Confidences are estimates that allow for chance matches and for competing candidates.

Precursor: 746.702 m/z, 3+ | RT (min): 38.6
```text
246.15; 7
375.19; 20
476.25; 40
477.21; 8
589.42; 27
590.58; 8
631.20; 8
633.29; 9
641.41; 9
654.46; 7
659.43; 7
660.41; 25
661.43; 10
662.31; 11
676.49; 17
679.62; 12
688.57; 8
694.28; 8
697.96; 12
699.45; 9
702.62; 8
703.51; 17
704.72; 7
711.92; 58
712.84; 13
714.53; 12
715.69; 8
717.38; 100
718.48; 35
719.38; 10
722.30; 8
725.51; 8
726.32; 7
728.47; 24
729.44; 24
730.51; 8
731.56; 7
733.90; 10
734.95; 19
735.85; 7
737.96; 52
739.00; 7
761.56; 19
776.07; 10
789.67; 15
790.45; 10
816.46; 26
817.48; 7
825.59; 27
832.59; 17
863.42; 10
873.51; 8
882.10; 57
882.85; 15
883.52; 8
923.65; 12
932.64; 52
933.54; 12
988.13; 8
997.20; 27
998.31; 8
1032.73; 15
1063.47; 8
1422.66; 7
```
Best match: LLEHEAAVDEEDAVGALTEAR, 0.99
PTMs: none
Chemical formula: C94H152N26O37
Theoretical neutral mass: 2237.0812 Da
Explained intensity: 66%
Backbone bonds with an ion: 13 of 20
Observed mass: 2237.084 Da
Specificity: one end was not made by the enzyme
Order taken from the database: L2-H4, E5-A7, D9-D12
Assignments: 246.15 (y2); 375.19 (y3); 476.25 (y4); 589.42 (y5); 660.41 (y6); 717.38 (y7); 816.46 (y8); 688.57 (y13^2); 737.96 (y14^2); 873.51 (y17^2); 1063.47 (y20^2); 863.42 (b8); 676.49 (b12^2); 1422.66 (b13); 711.92 (b13^2); 761.56 (b14^2); 789.67 (b15^2); 825.59 (b16^2); 882.10 (b17^2); 932.64 (b18^2); 997.20 (b19^2); 1032.73 (b20^2); 699.45 (y7-H2O); 923.65 (b18-H2O^2); 988.13 (b19-H2O^2); 477.21 (y4+i); 590.58 (y5+i); 661.43 (y6+i); 718.48 (y7+i); 817.48 (y8+i)

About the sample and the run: Experimental condition: run type: standard; material: synthetic tryptic peptide pool. The mass spectrometer used was Orbitrap Fusion ETD, with CID as the fragmentation method. Expect fragment mass errors of up to 0.5 m/z. These are synthetic peptides, not a digest.